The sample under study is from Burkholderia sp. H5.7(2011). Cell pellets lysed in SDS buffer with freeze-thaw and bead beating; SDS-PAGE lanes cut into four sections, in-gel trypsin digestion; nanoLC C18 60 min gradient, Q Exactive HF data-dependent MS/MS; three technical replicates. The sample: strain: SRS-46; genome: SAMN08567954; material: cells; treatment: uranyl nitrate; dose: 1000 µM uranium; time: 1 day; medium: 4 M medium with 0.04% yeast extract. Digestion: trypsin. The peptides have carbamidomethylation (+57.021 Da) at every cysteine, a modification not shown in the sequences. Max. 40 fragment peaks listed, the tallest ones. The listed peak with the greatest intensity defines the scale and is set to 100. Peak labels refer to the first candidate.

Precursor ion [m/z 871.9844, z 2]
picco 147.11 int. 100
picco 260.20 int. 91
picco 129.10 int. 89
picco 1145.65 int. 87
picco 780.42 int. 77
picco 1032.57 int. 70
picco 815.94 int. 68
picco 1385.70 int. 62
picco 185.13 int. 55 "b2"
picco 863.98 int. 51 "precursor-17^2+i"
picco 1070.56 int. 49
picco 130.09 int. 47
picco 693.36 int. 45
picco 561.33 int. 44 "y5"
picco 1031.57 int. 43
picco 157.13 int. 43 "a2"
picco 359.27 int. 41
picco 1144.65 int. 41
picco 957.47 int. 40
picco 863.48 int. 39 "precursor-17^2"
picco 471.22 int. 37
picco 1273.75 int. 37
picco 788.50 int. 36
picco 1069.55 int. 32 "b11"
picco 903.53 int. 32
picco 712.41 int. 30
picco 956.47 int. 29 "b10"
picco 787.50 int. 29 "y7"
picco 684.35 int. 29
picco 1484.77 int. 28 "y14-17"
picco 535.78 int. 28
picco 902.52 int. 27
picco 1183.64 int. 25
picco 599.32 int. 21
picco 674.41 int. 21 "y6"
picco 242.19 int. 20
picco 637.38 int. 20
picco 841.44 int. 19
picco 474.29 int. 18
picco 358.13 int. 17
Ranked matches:
1. IAGNLTDAAEIISVSLR - 90%
Formula: C75H131N21O26
Monoisotopic mass: 1741.9574 Da
Precursor mass error: -1.8 ppm
Matched intensity: 22%
Bonds covered: 4 of 16
From protein: TetR family transcriptional regulator (WS90_10755, A0A103ZQW3)
Precursor neutral mass: 1741.954 Da
Order not shown by the fragments: I1-A2, G3-E10, S13-R17